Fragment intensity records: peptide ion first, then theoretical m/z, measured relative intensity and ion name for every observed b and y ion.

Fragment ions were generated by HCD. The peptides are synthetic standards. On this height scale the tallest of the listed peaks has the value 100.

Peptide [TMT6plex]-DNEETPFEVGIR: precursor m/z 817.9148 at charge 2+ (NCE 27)
175.119;4 [y1+]
345.197;4 [b1+]
444.293;7 [y4+]
588.283;3 [b3+]
717.325;3 [b4+]
817.457;100 [y7+]
918.504;3 [y8+]
1047.547;2 [y9+]
1191.537;3 [b8+]
1290.632;3 [y11+]

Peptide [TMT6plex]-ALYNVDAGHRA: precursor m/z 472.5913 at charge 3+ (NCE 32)
192.111;4 [y3++]
220.622;8 [y4++]
246.156;5 [y2+]
256.140;16 [y5++]
301.207;14 [b1+]
313.654;9 [y6++]
363.188;4 [y7++]
383.215;9 [y3+]
414.291;82 [b2+]
440.236;47 [y4+]
511.274;67 [y5+]
577.355;68 [b3+]
626.300;94 [y6+]
691.398;100 [b4+]
725.369;11 [y7+]
790.466;5 [b5+]
839.412;4 [y8+]
905.493;7 [b6+]

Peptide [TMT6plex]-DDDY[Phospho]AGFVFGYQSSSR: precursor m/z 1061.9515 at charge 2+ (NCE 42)
175.119;50 [y1+]
262.151;13 [y2+]
345.197;66 [b1+]
349.183;9 [y3+]
436.215;22 [y4+]
460.224;56 [b2+]
564.274;11 [y5+]
575.251;100 [b3+]
784.358;20 [y7+]
818.281;19 [b4+]
889.318;10 [b5+]
931.427;19 [y8+]
946.339;44 [b6+]
1030.495;11 [y9+]
1093.408;23 [b7+]
1192.476;7 [b8+]
1234.585;17 [y11+]
1305.622;9 [y12+]
1548.652;5 [y13+]

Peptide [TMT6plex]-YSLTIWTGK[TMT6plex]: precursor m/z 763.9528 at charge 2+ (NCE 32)
376.276;22 [y1+]
393.234;41 [b1+]
433.297;43 [y2+]
480.266;37 [b2+]
534.345;55 [y3+]
593.350;35 [b3+]
694.397;75 [b4+]
720.424;100 [y4+]
807.481;61 [b5+]
833.508;37 [y5+]
934.556;47 [y6+]
993.561;25 [b6+]
1047.640;22 [y7+]
1094.608;18 [b7+]
1134.672;41 [y8+]
1151.630;6 [b8+]

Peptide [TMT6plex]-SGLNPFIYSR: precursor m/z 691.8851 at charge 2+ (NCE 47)
175.119;36 [y1+]
262.151;9 [y2+]
317.202;12 [b1+]
374.224;32 [b2+]
425.214;9 [y3+]
487.308;31 [b3+]
538.298;5 [y4+]
601.351;100 [b4+]
685.367;2 [y5+]
698.403;7 [b5+]
782.420;7 [y6+]
845.472;7 [b6+]
896.462;2 [y7+]
1066.568;1 [y9+]

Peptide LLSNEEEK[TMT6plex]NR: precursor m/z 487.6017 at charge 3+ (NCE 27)
227.175;7 [b2+]
323.714;1 [y3++]
388.235;2 [y4++]
452.756;3 [y5++]
517.277;2 [y6++]
574.299;6 [y7++]
617.815;100 [y8++]
674.357;18 [y9++]

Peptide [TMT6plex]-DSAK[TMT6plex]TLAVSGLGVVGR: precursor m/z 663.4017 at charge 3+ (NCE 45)
175.119;55 [y1+]
232.140;17 [y2+]
331.209;14 [y3+]
345.197;59 [b1+]
430.277;5 [y4+]
430.766;20 [b4++]
432.229;25 [b2+]
481.290;48 [b5++]
487.299;15 [y5+]
503.266;23 [b3+]
537.832;64 [b6++]
573.350;100 [b7++]
600.383;7 [y6+]
622.884;36 [b8++]
666.400;27 [b9++]
694.911;62 [b10++]
744.436;42 [y8+]
751.453;15 [b11++]
779.964;37 [b12++]
822.504;12 [y15++]
843.505;23 [y9+]
907.543;8 [b15++]
914.542;31 [y10+]
1027.626;20 [y11+]
1128.674;15 [y12+]
1145.693;6 [b7+]
1485.931;5 [y13+]

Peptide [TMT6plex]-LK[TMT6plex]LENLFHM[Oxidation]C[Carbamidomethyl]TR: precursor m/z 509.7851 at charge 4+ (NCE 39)
175.119;5 [y1+]
276.167;2 [y2+]
343.254;10 [b1+]
350.760;6 [b2++]
360.649;5 [y5++]
407.302;9 [b3++]
434.184;1 [y6++]
436.197;11 [y3+]
471.823;27 [b4++]
485.303;3 [b8+++]
528.845;100 [b5++]
583.233;6 [y4+]
585.387;50 [b6++]
658.921;17 [b7++]
720.292;4 [y5+]
867.360;1 [y6+]

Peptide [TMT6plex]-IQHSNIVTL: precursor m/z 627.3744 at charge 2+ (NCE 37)
132.102;1 [y1+]
233.150;7 [y2+]
343.254;3 [b1+]
348.206;22 [b4++]
405.227;100 [b5++]
461.769;28 [b6++]
471.313;14 [b2+]
511.303;2 [b7++]
608.372;8 [b3+]
695.404;4 [b4+]
809.447;7 [b5+]
922.531;3 [b6+]
1021.599;1 [b7+]

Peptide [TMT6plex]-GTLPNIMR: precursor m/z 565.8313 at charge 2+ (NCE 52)
175.119;78 [y1+]
287.192;25 [b1+]
306.159;12 [y2+]
388.239;99 [b2+]
419.243;5 [y3+]
501.323;100 [b3+]
533.286;2 [y4+]
598.376;3 [b4+]
630.339;11 [y5+]
712.419;23 [b5+]
743.423;2 [y6+]

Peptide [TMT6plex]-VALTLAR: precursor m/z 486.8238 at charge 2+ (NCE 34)
175.119;100 [y1+]
246.156;6 [y2+]
329.239;33 [b1+]
400.276;22 [b2+]
460.288;11 [y4+]
513.360;39 [b3+]
573.372;11 [y5+]
614.407;83 [b4+]
644.409;61 [y6+]
727.492;56 [b5+]
798.529;33 [b6+]

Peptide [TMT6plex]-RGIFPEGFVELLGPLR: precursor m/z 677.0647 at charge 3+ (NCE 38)
175.119;37 [y1+]
193.132;1 [y3++]
193.639;2 [b1++]
222.150;7 [b2++]
278.692;7 [b3++]
352.226;27 [b4++]
385.256;16 [y3+]
386.271;7 [b1+]
400.753;22 [b5++]
442.277;88 [y4+]
465.274;51 [b6++]
493.785;75 [b7++]
555.361;73 [y5+]
556.377;28 [b3+]
567.319;86 [b8++]
616.853;48 [b9++]
663.874;2 [y12++]
668.445;62 [y6+]
681.374;100 [b10++]
703.445;21 [b4+]
737.916;27 [b11++]
794.458;7 [b12++]
797.488;76 [y7+]
822.969;8 [b13++]
896.556;35 [y8+]
928.038;1 [b15++]
929.541;9 [b6+]
986.562;20 [b7+]
1043.625;6 [y9+]
1100.646;19 [y10+]
1133.630;13 [b8+]
1229.689;6 [y11+]
1232.699;2 [b9+]
1326.742;6 [y12+]
1361.741;6 [b10+]
1473.810;1 [y13+]
1474.826;1 [b11+]